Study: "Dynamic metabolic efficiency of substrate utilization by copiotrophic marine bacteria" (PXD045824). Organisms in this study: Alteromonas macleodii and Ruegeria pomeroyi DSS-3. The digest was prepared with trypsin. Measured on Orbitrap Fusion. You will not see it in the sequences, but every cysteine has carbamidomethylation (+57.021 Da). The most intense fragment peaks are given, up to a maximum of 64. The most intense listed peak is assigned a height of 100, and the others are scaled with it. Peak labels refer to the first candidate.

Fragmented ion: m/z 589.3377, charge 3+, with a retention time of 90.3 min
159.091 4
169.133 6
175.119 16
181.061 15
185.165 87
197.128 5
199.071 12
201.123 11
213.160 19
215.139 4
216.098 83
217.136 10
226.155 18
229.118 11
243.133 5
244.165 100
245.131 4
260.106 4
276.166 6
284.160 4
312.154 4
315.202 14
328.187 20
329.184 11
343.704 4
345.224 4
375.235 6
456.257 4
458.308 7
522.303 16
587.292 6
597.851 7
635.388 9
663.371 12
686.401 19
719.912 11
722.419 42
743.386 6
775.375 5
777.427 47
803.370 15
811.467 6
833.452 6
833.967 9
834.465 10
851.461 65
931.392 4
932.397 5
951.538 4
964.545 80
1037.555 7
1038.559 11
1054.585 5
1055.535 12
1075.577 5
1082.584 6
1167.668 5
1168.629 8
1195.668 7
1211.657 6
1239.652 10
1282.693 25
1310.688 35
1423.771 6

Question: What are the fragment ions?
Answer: 244.165: y2 +PK; 315.202: y3 +A; 811.467: y9; 597.851: y12²⁺ +QVR; 663.371: y13²⁺ +M; 719.912: y14²⁺ +L; 777.427: y15²⁺ +D; 833.967: y16²⁺ +I; 213.160: b2 +VI; 328.187: b3 +D; 226.155: y2-H2O; 185.165: a2; 216.098: SAG internal; 329.184: SAGL internal; 834.465: y16²⁺ isotope

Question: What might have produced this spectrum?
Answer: VIDLMQVRPSAGLAAPK (confidence 0.99)

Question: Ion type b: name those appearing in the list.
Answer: b2 and b3.